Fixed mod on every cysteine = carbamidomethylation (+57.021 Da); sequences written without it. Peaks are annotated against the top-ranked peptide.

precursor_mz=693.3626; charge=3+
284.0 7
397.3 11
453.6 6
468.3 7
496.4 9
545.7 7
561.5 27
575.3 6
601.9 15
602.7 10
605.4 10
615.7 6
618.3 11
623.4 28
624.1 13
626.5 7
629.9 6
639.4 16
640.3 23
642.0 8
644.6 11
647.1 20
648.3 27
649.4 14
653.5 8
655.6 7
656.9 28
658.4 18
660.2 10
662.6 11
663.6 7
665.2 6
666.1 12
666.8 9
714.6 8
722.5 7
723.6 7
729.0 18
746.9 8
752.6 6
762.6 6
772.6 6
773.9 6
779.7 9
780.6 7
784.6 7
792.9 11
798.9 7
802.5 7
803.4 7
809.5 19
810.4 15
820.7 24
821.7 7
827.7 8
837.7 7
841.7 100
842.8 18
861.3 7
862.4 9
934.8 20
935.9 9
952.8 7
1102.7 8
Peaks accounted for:
397.3  b3+
496.4  y4+
561.5  b10++ or y15+++
602.7  y10++
605.4  b5-NH3+
623.4  y16+++
629.9  b11++
723.6  y6+
729.0  y13++
792.9  y14++
802.5  y7-H2O+
820.7  y7+
821.7  y7+ M+1
841.7  y15++
934.8  y16++
Matches: {"LPWPQVPGVM[+15.9949]HPLNPSHR": "98%"}
PTMs: oxidation on M10
Molecular formula: C95H144N28O23S
Monoisotopic mass: 2077.0680 Da
Mass error: -1.0 ppm
Intensity explained: 37%
Cleavages seen: 8 of 17
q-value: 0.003
Organism: Gallus gallus

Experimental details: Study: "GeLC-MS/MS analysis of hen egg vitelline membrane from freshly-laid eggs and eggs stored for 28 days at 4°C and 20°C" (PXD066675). Organism: Gallus gallus. The enzyme used for digestion was trypsin. The instrument used was LTQ Orbitrap Velos. MS2 resolution: low (0.5 m/z tolerance).